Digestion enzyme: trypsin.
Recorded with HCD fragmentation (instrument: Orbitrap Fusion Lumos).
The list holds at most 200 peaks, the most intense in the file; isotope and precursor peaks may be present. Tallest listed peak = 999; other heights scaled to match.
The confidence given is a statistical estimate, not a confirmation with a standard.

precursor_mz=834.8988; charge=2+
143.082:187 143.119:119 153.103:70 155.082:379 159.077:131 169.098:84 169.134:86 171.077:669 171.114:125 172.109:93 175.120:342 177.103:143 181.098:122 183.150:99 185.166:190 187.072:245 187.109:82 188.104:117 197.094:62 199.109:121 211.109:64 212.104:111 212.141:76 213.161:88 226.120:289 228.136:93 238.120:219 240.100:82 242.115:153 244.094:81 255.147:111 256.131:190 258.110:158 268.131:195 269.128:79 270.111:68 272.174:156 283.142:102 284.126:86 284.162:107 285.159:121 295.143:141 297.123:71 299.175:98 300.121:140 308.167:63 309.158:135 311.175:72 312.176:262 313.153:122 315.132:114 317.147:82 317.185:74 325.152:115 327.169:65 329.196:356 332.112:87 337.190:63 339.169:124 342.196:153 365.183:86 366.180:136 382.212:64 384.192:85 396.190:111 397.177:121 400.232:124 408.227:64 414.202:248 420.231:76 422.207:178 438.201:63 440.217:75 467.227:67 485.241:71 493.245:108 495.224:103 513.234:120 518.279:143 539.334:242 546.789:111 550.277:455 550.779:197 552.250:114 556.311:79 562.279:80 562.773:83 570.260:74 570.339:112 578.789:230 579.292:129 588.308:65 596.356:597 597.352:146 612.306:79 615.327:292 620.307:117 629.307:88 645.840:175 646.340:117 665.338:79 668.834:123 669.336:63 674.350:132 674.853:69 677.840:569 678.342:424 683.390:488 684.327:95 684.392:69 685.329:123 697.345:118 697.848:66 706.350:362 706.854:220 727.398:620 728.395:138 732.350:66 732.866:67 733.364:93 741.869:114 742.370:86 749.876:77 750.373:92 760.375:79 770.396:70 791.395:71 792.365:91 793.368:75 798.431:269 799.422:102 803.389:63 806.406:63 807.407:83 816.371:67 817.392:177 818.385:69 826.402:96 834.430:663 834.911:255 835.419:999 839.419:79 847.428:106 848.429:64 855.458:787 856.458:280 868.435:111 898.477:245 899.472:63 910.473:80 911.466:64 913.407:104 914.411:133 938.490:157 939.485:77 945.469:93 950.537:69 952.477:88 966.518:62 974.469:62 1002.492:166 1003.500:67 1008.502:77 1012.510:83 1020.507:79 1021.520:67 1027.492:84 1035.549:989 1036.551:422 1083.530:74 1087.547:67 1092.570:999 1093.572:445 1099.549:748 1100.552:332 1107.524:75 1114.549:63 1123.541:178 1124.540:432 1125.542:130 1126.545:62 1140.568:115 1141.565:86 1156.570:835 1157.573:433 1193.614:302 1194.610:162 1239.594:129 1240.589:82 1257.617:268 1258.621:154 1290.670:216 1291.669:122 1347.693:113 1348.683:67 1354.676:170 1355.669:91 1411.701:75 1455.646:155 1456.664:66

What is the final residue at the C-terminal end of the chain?
The residue is arginine (R).

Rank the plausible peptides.
  GEAGPTGPM(ox)GAMGPLGPR - 0.99

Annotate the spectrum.
1092.57: y12-CH4SO, 1035.55: y11-CH4SO, 1156.57: y12, 855.46: y9, 1099.55: y11, 727.40: y7, 596.36: y6, 677.84: y14²⁺, 550.28: y11²⁺, 1093.57: y12-CH4SO 13C, 1157.57: y12 13C, 678.34: y14²⁺ 13C, 1036.55: y11-CH4SO 13C, 155.08: int. GP, 706.35: y15²⁺, 329.20: y3, 175.12: y1, 1100.55: y11 13C, 1193.61: y13-CH4SO, 226.12: int. AGP, 856.46: y9 13C, 798.43: y8, 1257.62: y13, 187.07: b2, 539.33: y5, 578.79: y12²⁺, 706.85: y15²⁺ 13C, 238.12: int. GPT-H2O, 1290.67: y14-CH4SO, 550.78: y11²⁺ 13C, 256.13: int. GPT, 645.84: y14-CH4SO²⁺, 1354.68: y14, 1002.49: y10, 1194.61: y13-CH4SO 13C, 258.11: b3, 938.49: y10-CH4SO, 272.17: y2, 1258.62: y13 13C, 518.28: y11-CH4SO²⁺, 728.40: y7 13C, 674.35: y15-CH4SO²⁺, 159.08: a2, 579.29: y12²⁺ 13C, 171.11: int. LG, 668.83: y14-H2O²⁺, 1291.67: y14-CH4SO 13C, 181.10: int. PT-H2O, 313.15: int. GPTG, 199.11: int. PT, 513.23: b6, 143.12: int. LG-CO, 697.35: y15-H2O²⁺, 646.34: y14-CH4SO²⁺ 13C, 620.31: y13-H2O²⁺, 741.87: y16²⁺, 552.25: b7-H2O, 315.13: b4, 1347.69: y15-CH4SO, 255.15: y2-NH3, 546.79: y12-CH4SO²⁺, 495.22: b6-H2O, 733.36: y16-H2O²⁺ 13C, 1355.67: y14 13C, 629.31: y13²⁺, 742.37: y16²⁺ 13C, 240.10: b3-H2O, 939.49: y10-CH4SO 13C, 1411.70: y15, 570.26: b7, 485.24: a6, 297.12: b4-H2O, 674.85: y15-CH4SO²⁺ 13C, 1003.50: y10 13C, 732.87: y16-H2O²⁺, 697.85: y15-H2O²⁺ 13C, 327.17: int. AGPT, 669.34: y14-H2O²⁺ 13C

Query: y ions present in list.
y1, y2, y3, y5, y6, y7, y8, y9, y10, y11, y12, y13, y14, y15 and y16.